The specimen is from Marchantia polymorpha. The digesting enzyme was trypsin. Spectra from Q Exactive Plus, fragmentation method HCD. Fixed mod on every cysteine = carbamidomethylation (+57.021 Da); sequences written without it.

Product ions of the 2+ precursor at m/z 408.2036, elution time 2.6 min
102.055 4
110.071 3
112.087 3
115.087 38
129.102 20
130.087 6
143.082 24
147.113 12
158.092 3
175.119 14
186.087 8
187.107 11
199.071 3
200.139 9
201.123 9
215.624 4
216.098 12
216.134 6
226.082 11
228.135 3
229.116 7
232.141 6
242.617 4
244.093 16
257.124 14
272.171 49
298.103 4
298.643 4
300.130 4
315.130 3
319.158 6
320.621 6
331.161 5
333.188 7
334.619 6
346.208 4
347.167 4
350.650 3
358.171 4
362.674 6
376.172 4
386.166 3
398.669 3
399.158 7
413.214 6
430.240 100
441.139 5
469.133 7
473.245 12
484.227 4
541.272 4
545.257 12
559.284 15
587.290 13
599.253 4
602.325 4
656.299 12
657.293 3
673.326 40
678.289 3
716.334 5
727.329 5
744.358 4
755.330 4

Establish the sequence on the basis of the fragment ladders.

For precursor m/z 408.2036 and charge 2+: neutral mass 814.393 Da.

The y series is read from the C-terminus and starts from water plus a proton (19.018):
y1 175.119: +156.101 = R
y3 333.188: +158.069 = perhaps A + S, or G + T (order unknown)
y4 430.240: +97.052 = P
y5 559.284: +129.044 = E
y6 673.326: +114.042 = N
y7 744.358: +71.032 = A
From the last y ion to the intact peptide (MH+): 71.04 = A

b ions, from the N-terminus, starting at a proton (1.007):
b2 143.082: +142.075 = perhaps A + A
b3 257.124: +114.042 = N
b4 386.166: +129.042 = E

So far the sequence reads AANEP<158.069>R, with masses in place of the unread parts.

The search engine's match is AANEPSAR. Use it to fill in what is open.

- SA: calculated 158.069, observed 158.069
The whole peptide comes to 814.393 Da, against 814.393 measured.

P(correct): 0.99
What each peak is: 102.06 imm(E) | 112.09 imm(R-17) | 115.09 a2 | 143.08 b2 | 158.09 y1-17 | 175.12 y1 | 186.09 int. AN | 215.62 y4^2 | 216.10 int. NE-28 | 226.08 int. NE-18 | 244.09 int. NE | 257.12 b3 | 315.13 int. ANE | 333.19 y3 | 358.17 a4 | 386.17 b4 | 413.21 y4-17 | 430.24 y4 | 541.27 y5-18 | 559.28 y5 | 656.30 y6-17 | 673.33 y6 | 744.36 y7